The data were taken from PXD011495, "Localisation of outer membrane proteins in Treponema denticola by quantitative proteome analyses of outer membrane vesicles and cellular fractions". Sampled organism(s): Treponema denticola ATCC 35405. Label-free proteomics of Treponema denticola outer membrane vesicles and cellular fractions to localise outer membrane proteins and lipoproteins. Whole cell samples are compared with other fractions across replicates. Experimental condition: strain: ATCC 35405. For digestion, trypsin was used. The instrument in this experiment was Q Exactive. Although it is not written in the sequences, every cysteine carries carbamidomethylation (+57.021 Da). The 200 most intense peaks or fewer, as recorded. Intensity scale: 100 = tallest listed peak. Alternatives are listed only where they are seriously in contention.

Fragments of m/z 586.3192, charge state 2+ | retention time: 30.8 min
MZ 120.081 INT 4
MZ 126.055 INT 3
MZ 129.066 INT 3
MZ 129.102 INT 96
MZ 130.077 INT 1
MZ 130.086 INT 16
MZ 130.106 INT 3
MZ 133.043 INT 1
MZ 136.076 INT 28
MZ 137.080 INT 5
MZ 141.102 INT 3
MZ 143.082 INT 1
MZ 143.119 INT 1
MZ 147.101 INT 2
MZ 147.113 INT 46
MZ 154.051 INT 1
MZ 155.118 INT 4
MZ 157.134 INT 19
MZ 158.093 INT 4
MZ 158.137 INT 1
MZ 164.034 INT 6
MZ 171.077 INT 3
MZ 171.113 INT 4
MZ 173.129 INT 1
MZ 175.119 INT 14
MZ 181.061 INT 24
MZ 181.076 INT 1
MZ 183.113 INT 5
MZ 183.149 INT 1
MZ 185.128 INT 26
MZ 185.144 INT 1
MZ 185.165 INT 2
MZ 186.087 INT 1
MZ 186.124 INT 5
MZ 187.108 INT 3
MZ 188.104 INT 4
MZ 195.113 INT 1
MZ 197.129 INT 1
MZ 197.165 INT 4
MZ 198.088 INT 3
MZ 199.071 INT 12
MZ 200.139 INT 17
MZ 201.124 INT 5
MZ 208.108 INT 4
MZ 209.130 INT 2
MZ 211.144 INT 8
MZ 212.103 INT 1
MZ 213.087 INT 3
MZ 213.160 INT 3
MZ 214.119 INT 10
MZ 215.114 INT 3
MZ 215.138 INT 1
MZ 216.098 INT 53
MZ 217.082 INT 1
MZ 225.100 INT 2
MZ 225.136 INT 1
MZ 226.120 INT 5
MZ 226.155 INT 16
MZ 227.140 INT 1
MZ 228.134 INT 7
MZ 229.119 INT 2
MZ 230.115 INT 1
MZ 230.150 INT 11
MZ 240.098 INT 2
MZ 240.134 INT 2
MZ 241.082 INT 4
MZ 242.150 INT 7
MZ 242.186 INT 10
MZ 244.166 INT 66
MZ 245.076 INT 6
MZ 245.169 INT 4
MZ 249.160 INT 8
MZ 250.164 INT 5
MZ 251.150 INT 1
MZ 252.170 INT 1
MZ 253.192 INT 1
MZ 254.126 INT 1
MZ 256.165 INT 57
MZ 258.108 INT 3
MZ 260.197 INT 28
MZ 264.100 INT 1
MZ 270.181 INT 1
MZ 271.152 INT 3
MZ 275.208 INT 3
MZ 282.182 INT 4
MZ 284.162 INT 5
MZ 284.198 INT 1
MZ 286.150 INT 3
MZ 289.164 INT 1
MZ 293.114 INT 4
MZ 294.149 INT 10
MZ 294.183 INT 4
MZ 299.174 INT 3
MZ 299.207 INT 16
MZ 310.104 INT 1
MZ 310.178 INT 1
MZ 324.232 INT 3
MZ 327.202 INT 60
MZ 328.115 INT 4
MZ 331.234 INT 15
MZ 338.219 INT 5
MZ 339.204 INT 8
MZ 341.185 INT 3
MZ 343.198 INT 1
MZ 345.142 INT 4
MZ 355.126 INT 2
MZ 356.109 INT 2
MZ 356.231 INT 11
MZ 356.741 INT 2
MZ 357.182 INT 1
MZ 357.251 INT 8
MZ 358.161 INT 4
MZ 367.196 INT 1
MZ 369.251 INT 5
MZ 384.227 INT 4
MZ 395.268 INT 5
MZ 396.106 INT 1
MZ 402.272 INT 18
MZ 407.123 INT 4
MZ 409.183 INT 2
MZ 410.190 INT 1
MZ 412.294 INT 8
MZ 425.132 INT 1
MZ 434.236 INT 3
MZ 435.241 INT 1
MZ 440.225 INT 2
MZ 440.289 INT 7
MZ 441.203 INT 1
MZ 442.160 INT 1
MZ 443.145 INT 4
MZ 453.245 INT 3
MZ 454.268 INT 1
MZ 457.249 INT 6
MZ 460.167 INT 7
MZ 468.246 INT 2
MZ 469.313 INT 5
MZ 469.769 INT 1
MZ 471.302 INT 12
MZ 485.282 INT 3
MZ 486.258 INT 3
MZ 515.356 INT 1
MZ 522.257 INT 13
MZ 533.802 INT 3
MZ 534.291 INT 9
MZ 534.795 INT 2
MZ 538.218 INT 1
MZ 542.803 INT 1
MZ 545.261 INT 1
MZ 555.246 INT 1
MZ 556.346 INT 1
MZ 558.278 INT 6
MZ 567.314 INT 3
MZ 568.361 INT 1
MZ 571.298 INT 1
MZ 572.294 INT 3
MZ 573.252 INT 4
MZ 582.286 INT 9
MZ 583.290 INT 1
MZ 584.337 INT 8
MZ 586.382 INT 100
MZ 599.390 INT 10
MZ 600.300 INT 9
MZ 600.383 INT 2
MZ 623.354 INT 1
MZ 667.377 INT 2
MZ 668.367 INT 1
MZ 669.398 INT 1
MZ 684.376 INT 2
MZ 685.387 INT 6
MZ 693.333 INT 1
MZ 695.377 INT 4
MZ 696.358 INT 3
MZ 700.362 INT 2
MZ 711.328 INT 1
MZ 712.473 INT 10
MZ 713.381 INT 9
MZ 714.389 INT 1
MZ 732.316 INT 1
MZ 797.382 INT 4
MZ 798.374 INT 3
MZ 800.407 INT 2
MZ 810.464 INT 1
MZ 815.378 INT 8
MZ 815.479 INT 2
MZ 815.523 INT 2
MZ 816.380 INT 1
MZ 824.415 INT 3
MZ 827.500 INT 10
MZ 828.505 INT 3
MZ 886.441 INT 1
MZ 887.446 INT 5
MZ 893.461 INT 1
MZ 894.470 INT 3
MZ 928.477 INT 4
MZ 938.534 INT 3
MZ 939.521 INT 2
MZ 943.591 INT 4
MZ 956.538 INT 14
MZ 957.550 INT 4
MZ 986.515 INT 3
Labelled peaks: 129.102 is y_1-H2O; 130.086 is y_1-NH3; 130.106 is y_1-H2O isotope; 147.113 is y_1; 188.104 is a_2; 198.088 is b_2-H2O; 199.071 is b_2-NH3; 216.098 is b_2; 226.155 is y_2-H2O; 227.140 is y_2-NH3; 244.166 is y_2; 245.169 is y_2 isotope; 328.115 is b_3-NH3; 345.142 is b_3; 356.231 is int(LKN); 356.741 is y_6++; 357.251 is y_3; 358.161 is int(EDL); 442.160 is b_4-H2O; 443.145 is b_4-NH3; 454.268 is y_4-NH3; 460.167 is b_4; 469.313 is int(LKNL); 469.769 is y_8-H2O++; 486.258 is int(EDLK); 533.802 is y_9-H2O++; 534.291 is y_9-NH3++; 534.795 is y_9-NH3++ isotope; 542.803 is y_9++; 545.261 is a_5; 555.246 is b_5-H2O; 573.252 is b_5; 599.390 is y_5; 712.473 is y_6; 797.382 is b_7-H2O; 798.374 is b_7-NH3; 810.464 is y_7-NH3; 827.500 is y_7; 828.505 is y_7 isotope; 928.477 is b_8; 938.534 is y_8-H2O; 939.521 is y_8-NH3; 956.538 is y_8
Leading candidate: SQEDLKNLPK (prob. 99%)
Mods: none
Calculated monoisotopic mass: 1170.6245 Da
Precursor error: -0.5 ppm
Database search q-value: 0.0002
Protein: Lipoprotein, putative (TDE_2540, Q73JX3)
Taxon: Treponema denticola
Measured neutral mass: 1170.624 Da
Order taken from the database: K6-N7